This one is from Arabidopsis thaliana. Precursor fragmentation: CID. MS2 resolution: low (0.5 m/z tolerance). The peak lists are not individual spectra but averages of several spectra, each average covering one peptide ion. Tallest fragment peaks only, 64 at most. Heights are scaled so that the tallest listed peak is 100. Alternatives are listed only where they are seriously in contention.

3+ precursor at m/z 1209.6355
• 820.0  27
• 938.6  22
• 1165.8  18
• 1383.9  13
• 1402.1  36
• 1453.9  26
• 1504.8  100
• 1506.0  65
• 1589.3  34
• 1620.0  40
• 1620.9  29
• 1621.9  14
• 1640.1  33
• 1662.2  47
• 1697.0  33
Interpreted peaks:
1504.8: y10
1506.0: y10+i
1620.0: y11
1402.1: b25(2+)
1589.3: b28(2+)
1620.9: y11+i
820.0: b14(2+)
1453.9: b12
938.6: y5
Peptide matches:
1. [iTRAQ8plex]-LSHVGPGVLSMANAGPNTN[Deamidated]GSQFFIC[Carbamidomethyl]TIK[iTRAQ8plex] (80%)